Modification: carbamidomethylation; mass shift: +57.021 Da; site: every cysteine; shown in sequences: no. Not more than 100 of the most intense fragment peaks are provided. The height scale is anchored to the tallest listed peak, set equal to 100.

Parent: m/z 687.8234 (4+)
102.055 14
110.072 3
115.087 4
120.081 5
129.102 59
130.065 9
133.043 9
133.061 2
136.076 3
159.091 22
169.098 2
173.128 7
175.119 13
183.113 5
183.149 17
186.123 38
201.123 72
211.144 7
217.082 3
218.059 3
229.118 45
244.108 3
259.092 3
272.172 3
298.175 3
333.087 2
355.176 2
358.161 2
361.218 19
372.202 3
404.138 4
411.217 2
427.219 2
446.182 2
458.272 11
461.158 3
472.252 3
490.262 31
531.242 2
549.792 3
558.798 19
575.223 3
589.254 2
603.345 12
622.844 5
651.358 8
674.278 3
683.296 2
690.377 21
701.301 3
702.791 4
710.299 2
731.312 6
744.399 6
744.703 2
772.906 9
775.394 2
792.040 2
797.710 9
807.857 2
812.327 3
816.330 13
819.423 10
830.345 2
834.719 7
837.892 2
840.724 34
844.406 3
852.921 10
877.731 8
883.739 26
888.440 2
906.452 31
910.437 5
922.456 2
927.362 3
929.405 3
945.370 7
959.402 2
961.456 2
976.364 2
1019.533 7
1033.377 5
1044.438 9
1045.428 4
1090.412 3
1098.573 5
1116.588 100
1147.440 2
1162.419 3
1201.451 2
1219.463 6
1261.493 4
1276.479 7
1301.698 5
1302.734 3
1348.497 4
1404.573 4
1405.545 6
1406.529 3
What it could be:
1. VEECRGPTDCGWGKPISESLESVR [0.99]
Modified residues: only the fixed ones | Calculated mass: 2747.2643 Da | Precursor mass error: +0.1 ppm | Intensity explained: 73% | Protein match: Sperm acrosome membrane-associated protein 1 (SPACA1, Q9HBV2) | Precursor neutral mass: 2747.264 Da
Peak labels: {"imm. E": 102.055, "imm. C(cam)": 133.043, "imm. W": 159.091, "y1": 175.119, "PI-CO internal": 183.149, "GK internal": 186.123, "a2": 201.123, "PI internal": 211.144, "TD internal": 217.082, "CG internal": 218.059, "b2": 229.118, "GW internal": 244.108, "EE internal": 259.092, "PIS internal": 298.175, "DCG internal": 333.087, "b3": 358.161, "y3": 361.218, "WGK internal": 372.202, "CGW internal": 404.138, "PISE internal": 427.219, "ECR internal": 446.182, "CGWG internal": 461.158, "y4-H2O": 472.252, "y4": 490.262, "y10-H2O^2": 549.792, "y10^2": 558.798, "EECR internal": 575.223, "y5": 603.345, "y11^2": 622.844, "y12^2": 651.358, "y6": 690.377, "b6": 731.312, "y13^2": 744.399, "y14^2": 772.906, "y21^3": 797.710, "y7": 819.423, "y22^3": 840.724, "y15-NH3^2": 844.406, "y15^2": 852.921, "y23^3": 883.739, "y8-H2O": 888.440, "y8": 906.452, "y16^2": 910.437, "b8": 929.405, "y9": 1019.533, "b9": 1044.438, "y10-H2O": 1098.573, "y10": 1116.588, "b11": 1261.493, "y12": 1301.698}

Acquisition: The analysed material came from Homo sapiens. Sample conditions: material: ejaculated spermatozoa. The digest was prepared with trypsin. Fragmentation = HCD.